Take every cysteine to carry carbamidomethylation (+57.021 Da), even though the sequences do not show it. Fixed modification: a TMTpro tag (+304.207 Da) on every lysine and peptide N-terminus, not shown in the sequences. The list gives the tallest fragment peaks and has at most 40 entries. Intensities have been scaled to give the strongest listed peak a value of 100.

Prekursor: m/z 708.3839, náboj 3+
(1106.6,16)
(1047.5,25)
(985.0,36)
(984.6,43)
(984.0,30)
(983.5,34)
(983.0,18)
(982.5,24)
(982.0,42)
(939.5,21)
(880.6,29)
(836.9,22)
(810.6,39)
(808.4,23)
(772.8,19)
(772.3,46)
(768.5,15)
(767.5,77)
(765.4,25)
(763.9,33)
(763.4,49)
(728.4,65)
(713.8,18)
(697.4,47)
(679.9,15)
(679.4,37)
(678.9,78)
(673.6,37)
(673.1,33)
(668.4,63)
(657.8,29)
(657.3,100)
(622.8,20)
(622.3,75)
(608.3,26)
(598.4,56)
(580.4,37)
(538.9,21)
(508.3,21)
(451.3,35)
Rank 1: SGDLVSGEGHLVCGK
Estimated confidence: fairly confident, 90%
Not ruled out: GECNPGQHEIVFK, doubtful, 5%
Explained intensity: 35% | Backbone bonds with an ion: 6 of 14 | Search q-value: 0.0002 | From protein: L-threonine 3-dehydrogenase (tdh, A0A291QKU1) | Protein's organism: Streptomyces formicae | Precursor neutral mass: 2122.130 Da | Residues whose order the peaks leave open: S1-G9
Explained peaks under the best match:
(1106.6,16) b9
(1047.5,25) n/a
(985.0,36) n/a
(984.6,43) n/a
(984.0,30) n/a
(983.5,34) n/a
(983.0,18) n/a
(982.5,24) n/a
(982.0,42) n/a
(939.5,21) n/a
(880.6,29) y5
(836.9,22) b14++
(810.6,39) n/a
(808.4,23) b13++
(772.8,19) n/a
(772.3,46) n/a
(768.5,15) y4 iso1
(767.5,77) y4
(765.4,25) n/a
(763.9,33) n/a
(763.4,49) n/a
(728.4,65) b12++
(713.8,18) n/a
(697.4,47) n/a
(679.9,15) n/a
(679.4,37) n/a
(678.9,78) b11++
(673.6,37) n/a
(673.1,33) n/a
(668.4,63) y3
(657.8,29) n/a
(657.3,100) n/a
(622.8,20) n/a
(622.3,75) b10++
(608.3,26) n/a
(598.4,56) n/a
(580.4,37) n/a
(538.9,21) n/a
(508.3,21) y2
(451.3,35) y1

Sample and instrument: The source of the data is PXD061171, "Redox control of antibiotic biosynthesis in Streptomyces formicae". Sample origin: Streptomyces formicae. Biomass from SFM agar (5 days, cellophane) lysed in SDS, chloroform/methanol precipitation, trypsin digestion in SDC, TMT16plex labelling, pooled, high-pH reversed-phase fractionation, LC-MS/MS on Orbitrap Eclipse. Conditions of this sample: material: whole-cell biomass; medium: SFM agar; time: 5 days growth. Enzyme used for proteolysis: trypsin. Fragmentation: CID; instrument: Orbitrap Eclipse. Fragment masses are of low resolution, good to about 0.5 m/z.